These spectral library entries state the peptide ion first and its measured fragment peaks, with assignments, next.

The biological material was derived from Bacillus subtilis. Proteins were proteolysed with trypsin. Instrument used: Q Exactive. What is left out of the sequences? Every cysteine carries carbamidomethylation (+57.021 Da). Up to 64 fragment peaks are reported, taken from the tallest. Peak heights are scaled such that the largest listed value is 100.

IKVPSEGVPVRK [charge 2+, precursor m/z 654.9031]
101.0708 = 2
110.6912 = 1
120.0812 = 4
129.1024 = 46 (y1-18)
130.0860 = 2 (y1-17)
136.0752 = 1
139.0206 = 5
147.1115 = 5 (y1)
159.0761 = 1
175.1185 = 4
177.1026 = 2
178.0521 = 2
183.1487 = 1
185.0919 = 1 (int PS)
197.1287 = 2 (int VP)
205.0801 = 6
210.0234 = 2
215.1393 = 7
226.1523 = 2
227.1395 = 2
237.1205 = 4
242.1844 = 40 (b2)
243.1129 = 1
243.1345 = 6
256.1652 = 33
260.1942 = 1
313.2574 = 1 (a3)
318.1687 = 2
320.1231 = 7
323.2412 = 9 (b3-18)
324.2294 = 2 (b3-17)
338.1350 = 2
341.2537 = 39 (b3)
353.2191 = 2 (int GVPV)
357.2455 = 5
440.2433 = 1
477.6695 = 1
482.3078 = 1 (y4-17)
484.7803 = 21 (y9^2+)
499.3340 = 9 (y4)
507.0319 = 1
514.3332 = 1
526.8498 = 1
534.3179 = 11 (y10^2+)
535.3126 = 3
538.2737 = 1
547.0023 = 1
549.4496 = 1
582.3922 = 2
586.1835 = 1
590.8557 = 1
591.3464 = 2
595.0191 = 2
646.8607 = 3
658.7578 = 2
673.3666 = 1
784.4608 = 2 (y7)
797.4796 = 2
840.4523 = 8
871.4982 = 5 (y8)
950.5408 = 2 (y9-18)
968.5626 = 100 (y9)
1067.6050 = 18 (y10)
1068.6339 = 12
Estimated confidence: 99%

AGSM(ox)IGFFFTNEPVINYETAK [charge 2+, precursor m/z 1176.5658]
114.0290 = 5
132.7784 = 5
149.5151 = 5
261.1280 = 5
292.0943 = 7 (int GSM(ox))
319.1935 = 24 (y3)
345.1224 = 38 (b4-18)
351.2559 = 6
352.1631 = 5 (int GFF)
363.1302 = 51 (b4)
405.1780 = 8 (int GSM(ox)I)
412.2156 = 8 (b5-64)
423.8565 = 6
430.2182 = 7 (y4-18)
431.1933 = 6
448.2238 = 61
458.2018 = 7 (b5-18)
469.2360 = 7 (b6-64)
476.2164 = 20 (b5)
492.1923 = 6
505.2380 = 9
515.2299 = 8 (b6-18)
611.3018 = 24 (y5)
616.3071 = 10 (b7-64)
616.9317 = 6
662.2994 = 10 (b7-18)
680.3139 = 6 (b7)
725.3376 = 57 (y6)
809.3587 = 8 (b8-18)
827.3670 = 7 (b8)
838.4251 = 25 (y7)
839.4393 = 10
956.4321 = 7 (b9-18)
974.4140 = 7
1004.9769 = 7
1034.5326 = 100 (y9)
1163.5861 = 23 (y10)
1277.6233 = 34 (y11)
1378.6974 = 54 (y12)
1379.6635 = 37
1525.7728 = 59 (y13)
1526.7181 = 50
1672.8329 = 42 (y14)
1673.7551 = 27
1674.7948 = 9
1819.8556 = 24 (y15)
1820.8870 = 18
1859.8267 = 7
1876.8795 = 36 (y16)
1877.9125 = 32
1935.9615 = 7
Estimated confidence: 99%

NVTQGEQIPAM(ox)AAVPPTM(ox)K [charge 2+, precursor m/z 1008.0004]
186.1235 = 7 (a2)
214.1187 = 8 (b2)
230.1135 = 3 (int TQ)
297.1553 = 3 (b3-18)
315.1272 = 3 (int QGE)
315.1644 = 2 (b3)
416.1739 = 3 (int TQGE)
443.1931 = 1 (int PPTM(ox))
458.2022 = 4 (int PAM(ox)AA)
461.2027 = 6
492.2445 = 2 (y4)
500.2450 = 2 (b5)
525.2244 = 1
525.3047 = 20 (y5-64)
526.2993 = 4
544.2335 = 3
557.2797 = 10
571.2881 = 5 (y5-18)
589.3065 = 100 (y5)
590.2989 = 28
629.2955 = 5 (b6)
657.3163 = 1
670.3597 = 1 (y6-18)
688.3635 = 4 (y6)
739.3412 = 1 (b7-18)
740.3148 = 3 (b7-17)
757.3445 = 7 (b7)
759.4008 = 1 (y7)
795.6044 = 5
804.7704 = 1
808.3992 = 1
830.4464 = 1 (y8)
831.4233 = 1
831.9466 = 3
850.2713 = 1
852.4155 = 5 (b8-18)
853.4177 = 9 (b8-17)
854.4020 = 3
856.3003 = 2
857.4899 = 1
865.9842 = 2
867.6061 = 1
870.4320 = 15 (b8)
872.5969 = 3
880.4244 = 1
884.1782 = 4
888.0312 = 3
890.7990 = 2
896.5515 = 2
900.2296 = 2
906.1255 = 2
920.2867 = 1
934.1593 = 1
934.4302 = 1
1001.2108 = 1
1017.5452 = 1
1081.5745 = 12
1083.5562 = 2
1145.5509 = 20 (y11)
1146.5837 = 13
1258.6484 = 1 (y12)
1259.6232 = 3
1426.7083 = 1 (b14)
1572.7603 = 3 (y15)
Estimated confidence: 99%

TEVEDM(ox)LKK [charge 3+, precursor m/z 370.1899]
101.0717 = 7
102.0552 = 28 (immonium E)
129.0555 = 4
129.1022 = 35 (y1-18)
130.0860 = 21 (y1-17)
136.0752 = 11
140.0698 = 29
141.0650 = 5
143.1173 = 56
147.1132 = 27 (y1)
158.0816 = 5
159.0759 = 6
167.0810 = 4
168.0652 = 23
171.1131 = 11
175.1183 = 5
183.1132 = 38
185.0916 = 25
187.0706 = 4
193.0959 = 3
201.1237 = 64
203.1025 = 100 (a2)
211.1072 = 11
213.0877 = 8 (b2-18)
229.1169 = 23
231.0968 = 48 (b2)
242.1844 = 10
257.1976 = 4 (y2-18)
263.0685 = 7
268.1673 = 5 (y4^2+)
275.2058 = 12 (y2)
285.0093 = 7
325.6809 = 5 (y5^2+)
343.8328 = 6
349.1985 = 18
355.0707 = 10
374.1006 = 11 (int EDM(ox)-18)
376.1537 = 4 (int DM(ox)L)
381.1943 = 29 (y6-18^2+)
388.2878 = 8 (y3)
390.2032 = 12 (y6^2+)
392.1113 = 7 (int EDM(ox))
407.7359 = 16 (y7-64^2+)
439.7356 = 30 (y7^2+)
452.2239 = 12
455.1768 = 4
463.2505 = 19
471.3249 = 6
491.1796 = 3 (int VEDM(ox))
495.2524 = 20 (y8-18^2+)
496.2467 = 4
504.2602 = 3 (y8^2+)
535.3243 = 12 (y4)
567.2557 = 42
569.2506 = 4
586.3598 = 18 (y5-64)
650.3555 = 36 (y5)
651.3701 = 11
697.3973 = 7
715.3992 = 28 (y6-64)
761.3893 = 9 (y6-18)
779.4014 = 48 (y6)
780.3942 = 19
781.3848 = 5
Estimated confidence: 99%

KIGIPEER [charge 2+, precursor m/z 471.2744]
101.1071 = 7 (a1)
102.0550 = 8 (immonium E)
110.0716 = 1
112.0871 = 3 (immonium R-17)
115.0861 = 2
120.0809 = 8
122.2595 = 1
129.1020 = 100
129.1103 = 1
130.0857 = 8
136.0752 = 11
139.0203 = 8
143.1171 = 2 (int IG-28)
147.1131 = 12
157.0307 = 7
157.1334 = 2
158.0925 = 2 (y1-17)
171.1126 = 2 (int IG)
175.1181 = 16 (y1)
178.0517 = 2
181.0965 = 1
182.0435 = 2
190.6750 = 1
193.0956 = 2
197.1652 = 14
199.1787 = 2
201.1234 = 2
204.1357 = 2
204.9487 = 5
210.0257 = 8
214.1893 = 3 (a2)
222.9600 = 6
224.1776 = 2 (b2-18)
227.1032 = 2
230.0237 = 1
238.1171 = 2
242.1836 = 7 (b2)
246.1537 = 7
246.1794 = 2
246.9395 = 6
249.1219 = 1
251.1030 = 1
260.0146 = 2
260.1936 = 2
263.9441 = 2
282.1776 = 2 (b3-17)
297.3832 = 1
304.1615 = 16 (y2)
307.9706 = 3
326.6175 = 1
384.2961 = 10 (a4)
412.2946 = 5 (b4)
462.7566 = 3 (precursor-17^2+)
513.2273 = 7 (y4-17)
530.2499 = 46 (y4)
582.2975 = 2
641.2775 = 1
643.3312 = 6 (y5)
657.7629 = 1
700.3572 = 88 (y6)
813.4397 = 42 (y7)
814.4559 = 16
815.4420 = 2
823.4297 = 2
Estimated confidence: 99%